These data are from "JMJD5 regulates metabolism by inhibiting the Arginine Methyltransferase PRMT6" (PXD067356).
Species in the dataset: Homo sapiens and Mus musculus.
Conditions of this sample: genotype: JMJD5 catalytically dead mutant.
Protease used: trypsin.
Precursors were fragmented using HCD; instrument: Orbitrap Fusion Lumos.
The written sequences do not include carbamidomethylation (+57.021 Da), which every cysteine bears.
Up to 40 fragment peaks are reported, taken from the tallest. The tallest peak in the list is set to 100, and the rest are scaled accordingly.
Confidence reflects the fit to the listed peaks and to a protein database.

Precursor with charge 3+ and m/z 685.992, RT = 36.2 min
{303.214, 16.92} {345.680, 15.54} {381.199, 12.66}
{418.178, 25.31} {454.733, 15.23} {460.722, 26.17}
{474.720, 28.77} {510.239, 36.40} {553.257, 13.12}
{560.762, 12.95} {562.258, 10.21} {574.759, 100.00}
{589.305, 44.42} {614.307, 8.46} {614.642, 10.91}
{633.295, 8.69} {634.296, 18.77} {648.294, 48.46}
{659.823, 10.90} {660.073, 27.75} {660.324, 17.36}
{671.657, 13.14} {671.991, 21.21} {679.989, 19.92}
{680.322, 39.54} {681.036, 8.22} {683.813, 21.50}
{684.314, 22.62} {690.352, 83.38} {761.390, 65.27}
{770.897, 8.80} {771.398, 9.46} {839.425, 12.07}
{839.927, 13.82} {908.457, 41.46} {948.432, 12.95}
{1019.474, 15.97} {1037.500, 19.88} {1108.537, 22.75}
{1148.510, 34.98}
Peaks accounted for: 303.214: y2, 589.305: y5, 690.352: y6, 345.680: y6++, 761.390: y7, 381.199: y7++, 908.457: y8, 454.733: y8++, 1037.500: y9, 1108.537: y10, 770.897: y13++, 839.425: y14++, 614.307: y15+++, 418.178: b6++, 948.432: b7, 474.720: b7++, 1019.474: b8, 510.239: b8++, 1148.510: b9, 574.759: b9++, 648.294: b10++, 683.813: b11++, 679.989: precursor-H2O+++, 680.322: precursor-NH3+++, 614.642: y15+++ isotope, 684.314: b11++ isotope, 771.398: y13++ isotope, 839.927: y14++ isotope
ID: (carb)-GDYHRYLAEFATGNDRK, 85%
Modifications: carbamylation on the N-terminus; Chemical formula: C89H130N28O29; Explained intensity: 81%; Bond coverage: 11 of 16; Observed mass: 2054.954 Da; Residues the ladder does not order: G1-D2, R5-Y6, G13-D15, R16-K17